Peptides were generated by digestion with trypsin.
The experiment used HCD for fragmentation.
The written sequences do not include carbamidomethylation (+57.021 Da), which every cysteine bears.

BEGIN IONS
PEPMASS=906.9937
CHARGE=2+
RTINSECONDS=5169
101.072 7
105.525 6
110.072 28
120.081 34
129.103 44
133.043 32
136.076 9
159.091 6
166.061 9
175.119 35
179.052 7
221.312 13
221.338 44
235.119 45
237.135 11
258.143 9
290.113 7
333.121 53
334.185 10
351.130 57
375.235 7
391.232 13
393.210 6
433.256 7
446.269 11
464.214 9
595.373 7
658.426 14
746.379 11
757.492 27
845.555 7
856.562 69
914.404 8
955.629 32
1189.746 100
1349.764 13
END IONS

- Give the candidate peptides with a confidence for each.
  [+43.0058]-YSGLCPHVVVLVATVR
Certainty: 99%
Competing matches: n/a

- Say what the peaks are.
  110.07: imm(H), 133.04: imm(C(cam)), 136.08: imm(Y), 175.12: y1, 235.12: internal PH, 237.14: internal HV, 258.14: internal SGL, 333.12: b3-H2O, 334.19: internal PHV, 351.13: b3, 375.24: y3, 433.26: internal PHVV, 446.27: y4, 464.21: b4, 595.37: y11++, 658.43: y6, 757.49: y7, 856.56: y8, 955.63: y9, 1189.75: y11, 1349.76: y12